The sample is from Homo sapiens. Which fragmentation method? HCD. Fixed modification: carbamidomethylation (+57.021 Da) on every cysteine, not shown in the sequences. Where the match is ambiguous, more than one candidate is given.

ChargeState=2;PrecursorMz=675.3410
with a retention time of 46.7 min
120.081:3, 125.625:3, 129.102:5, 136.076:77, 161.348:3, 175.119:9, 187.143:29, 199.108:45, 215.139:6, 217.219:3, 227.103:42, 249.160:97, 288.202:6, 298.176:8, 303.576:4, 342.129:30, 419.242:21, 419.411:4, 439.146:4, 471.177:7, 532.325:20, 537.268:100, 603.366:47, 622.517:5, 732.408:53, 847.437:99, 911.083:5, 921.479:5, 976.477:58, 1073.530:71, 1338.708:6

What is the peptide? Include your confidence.
YIPEDEALMLR (confidence 99%)

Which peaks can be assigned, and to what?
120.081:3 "unassigned", 125.625:3 "unassigned", 129.102:5 "unassigned", 136.076:77 "immonium Y", 161.348:3 "unassigned", 175.119:9 "y1", 187.143:29 "unassigned", 199.108:45 "PE-CO internal", 215.139:6 "unassigned", 217.219:3 "unassigned", 227.103:42 "PE internal", 249.160:97 "a2", 288.202:6 "y2", 298.176:8 "unassigned", 303.576:4 "unassigned", 342.129:30 "PED internal", 419.242:21 "y3", 419.411:4 "unassigned", 439.146:4 "unassigned", 471.177:7 "unassigned", 532.325:20 "y4", 537.268:100 "y9^2", 603.366:47 "y5", 622.517:5 "unassigned", 732.408:53 "y6", 847.437:99 "y7", 911.083:5 "unassigned", 921.479:5 "unassigned", 976.477:58 "y8", 1073.530:71 "y9", 1338.708:6 "unassigned"

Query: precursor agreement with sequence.
By calculation the m/z is 675.3421, which means an error of -1.7 ppm.

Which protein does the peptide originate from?
Sodium channel modifier 1 (SCNM1, Q9BWG6), residues 28 to 38.

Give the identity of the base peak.
m/z 537.268 is identified as y9^2, representing the last 9 residues (PEDEALMLR), charge 2+.